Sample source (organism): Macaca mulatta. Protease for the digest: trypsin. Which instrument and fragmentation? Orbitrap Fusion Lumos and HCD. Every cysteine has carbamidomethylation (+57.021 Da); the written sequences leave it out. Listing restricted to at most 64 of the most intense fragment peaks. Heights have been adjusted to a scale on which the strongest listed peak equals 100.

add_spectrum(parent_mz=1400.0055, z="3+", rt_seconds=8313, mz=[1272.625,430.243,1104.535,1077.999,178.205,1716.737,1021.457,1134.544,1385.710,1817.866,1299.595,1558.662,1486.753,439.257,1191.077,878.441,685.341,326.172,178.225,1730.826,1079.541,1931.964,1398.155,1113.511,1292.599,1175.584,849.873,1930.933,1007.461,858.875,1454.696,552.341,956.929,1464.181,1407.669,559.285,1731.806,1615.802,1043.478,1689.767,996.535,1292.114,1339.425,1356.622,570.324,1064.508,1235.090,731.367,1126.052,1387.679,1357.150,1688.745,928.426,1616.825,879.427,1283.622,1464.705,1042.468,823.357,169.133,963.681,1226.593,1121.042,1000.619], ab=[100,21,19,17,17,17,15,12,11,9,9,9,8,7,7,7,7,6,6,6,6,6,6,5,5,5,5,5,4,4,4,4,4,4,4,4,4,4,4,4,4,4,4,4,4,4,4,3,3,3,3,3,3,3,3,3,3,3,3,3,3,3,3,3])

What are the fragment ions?
430.243 = y4+ | 559.285 = y5+ +E | 731.367 = y7+ +TA | 878.441 = y8+ +F | 1104.535 = y10+ +PE | 1175.584 = y11+ +A | 1272.625 = y12+ +P | 1385.710 = y13+ +L | 1486.753 = y14+ +T | 1615.802 = y15+ +E | 1730.826 = y16+ +D | 1817.866 = y17+ +S | 1930.933 = y18+ +L | 570.324 = b4+ | 685.341 = b5+ +D | 928.426 = b7+ +NE | 1042.468 = b8+ +N | 1113.511 = b9+ +A | 1299.595 = b10+ +W | 1558.662 = b13+ +SGD | 823.357 = b14++ +S | 1716.737 = b15+ +A | 858.875 = b15++ | 956.929 = b17++ +PV | 1021.457 = b18++ +E | 1077.999 = b19++ +L | 1134.544 = b20++ +I | 1191.077 = b21++ +L | 1292.114 = b23++ +SD | 1356.622 = b24++ +E | 849.873 = b15-H2O++ | 1398.155 = b25-H2O++ | 1454.696 = b26-H2O++ | 1688.745 = a15+ | 326.172 = PVE internal | 439.257 = PVEL internal | 552.341 = PVELI internal

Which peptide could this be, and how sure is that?
YRLHDNENAWSGDSAPVELILSDETLPAPEFTAEPASR
Confidence: 0.99

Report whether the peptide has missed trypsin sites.
Total missed: 1 (after R2).

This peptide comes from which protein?
Alpha-1-B glycoprotein (A1BG, F7FJQ0), residues 329 to 366 (other genes whose proteins hold it: 1).

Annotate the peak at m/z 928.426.
Ion: b7+. m/z: 928.426. Corresponds to the first 7 residues (YRLHDNE), charge 1+.

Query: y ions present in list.
y4, y5, y7, y8, y10, y11, y12, y13, y14, y15, y16, y17 and y18.